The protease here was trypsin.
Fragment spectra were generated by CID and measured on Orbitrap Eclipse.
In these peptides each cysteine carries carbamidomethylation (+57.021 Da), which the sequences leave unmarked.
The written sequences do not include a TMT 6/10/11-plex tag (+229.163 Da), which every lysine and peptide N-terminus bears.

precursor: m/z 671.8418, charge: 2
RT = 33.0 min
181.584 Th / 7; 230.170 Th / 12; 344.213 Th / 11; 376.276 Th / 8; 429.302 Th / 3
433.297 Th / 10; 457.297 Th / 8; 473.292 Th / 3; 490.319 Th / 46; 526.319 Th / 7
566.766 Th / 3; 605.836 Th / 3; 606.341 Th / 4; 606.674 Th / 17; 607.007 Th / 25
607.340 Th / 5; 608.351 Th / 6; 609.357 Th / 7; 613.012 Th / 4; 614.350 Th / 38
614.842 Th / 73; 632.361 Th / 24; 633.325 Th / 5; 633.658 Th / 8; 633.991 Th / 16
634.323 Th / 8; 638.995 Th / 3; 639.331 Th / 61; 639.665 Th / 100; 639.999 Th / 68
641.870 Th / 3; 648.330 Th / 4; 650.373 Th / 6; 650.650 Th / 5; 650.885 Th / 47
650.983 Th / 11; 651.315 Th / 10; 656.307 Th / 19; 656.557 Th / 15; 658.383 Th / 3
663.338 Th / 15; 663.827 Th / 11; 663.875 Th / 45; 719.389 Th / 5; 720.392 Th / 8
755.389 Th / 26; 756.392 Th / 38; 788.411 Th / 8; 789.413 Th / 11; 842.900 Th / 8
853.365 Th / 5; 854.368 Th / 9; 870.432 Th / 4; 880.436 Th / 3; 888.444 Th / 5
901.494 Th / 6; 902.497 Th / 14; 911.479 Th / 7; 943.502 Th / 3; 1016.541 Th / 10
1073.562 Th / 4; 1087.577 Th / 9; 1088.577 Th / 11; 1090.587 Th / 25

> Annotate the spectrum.
y1+ = 376.28; y2+ = 490.32; y4+ = 719.39; b1+ = 344.21; b2+ = 457.30; b5+ = 853.37; y2-NH3+ = 473.29; y5-H3PO4+ = 788.41; y6-H3PO4+ = 901.49; b3-H3PO4+ = 526.32; b5-H3PO4+ = 755.39; a2+ = 429.30; whole tag = 230.17

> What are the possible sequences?
NIS[Phospho]NDNK
Conf.: 99%

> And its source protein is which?
Uncharacterized protein (PF3D7_0920400, Q8I2U9), residues 1635 to 1641.

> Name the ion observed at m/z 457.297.
m/z 457.297 is due to b2+, that is, the first 2 residues (NI), charge 1+.